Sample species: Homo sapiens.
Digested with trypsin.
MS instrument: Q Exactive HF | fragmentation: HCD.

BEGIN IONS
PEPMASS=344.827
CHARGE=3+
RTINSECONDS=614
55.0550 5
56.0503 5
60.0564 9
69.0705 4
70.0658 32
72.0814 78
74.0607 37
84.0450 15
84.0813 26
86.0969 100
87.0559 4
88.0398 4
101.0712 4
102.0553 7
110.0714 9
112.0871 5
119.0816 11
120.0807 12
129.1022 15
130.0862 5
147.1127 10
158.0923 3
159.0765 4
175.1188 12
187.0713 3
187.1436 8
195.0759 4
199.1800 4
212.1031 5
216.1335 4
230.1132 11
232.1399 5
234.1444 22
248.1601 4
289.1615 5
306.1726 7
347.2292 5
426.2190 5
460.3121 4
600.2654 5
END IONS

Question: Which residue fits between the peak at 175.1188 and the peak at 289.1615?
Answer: They sit 114.0427 apart, and that matches asparagine (N) (residue mass 114.0429).

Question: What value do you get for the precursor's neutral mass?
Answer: Using (m/z − 1.00728) × 3, the mass is 1031.459 Da.

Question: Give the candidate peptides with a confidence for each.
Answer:
- VGEFC[Propionamide]HNR	0.99

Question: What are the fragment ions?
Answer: 175.1188 = y1; 289.1615 = y2; 426.2190 = y3; 600.2654 = y4; 158.0923 = y1-NH3; 129.1022 = a2; 72.0814 = immonium V; 84.0450 = immonium E-H2O; 87.0559 = immonium N; 102.0553 = immonium E; 110.0714 = immonium H; 112.0871 = immonium R-NH3; 120.0807 = immonium F

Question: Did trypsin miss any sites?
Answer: Zero missed sites.

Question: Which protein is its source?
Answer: Ubiquitin-like modifier-activating enzyme 1 (UBA1, P22314), residues 175 to 182.

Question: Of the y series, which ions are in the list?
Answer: y1, y2, y3 and y4.

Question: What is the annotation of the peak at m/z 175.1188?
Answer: What appears at m/z 175.1188 is y1, namely the last residue (R), charge 1+.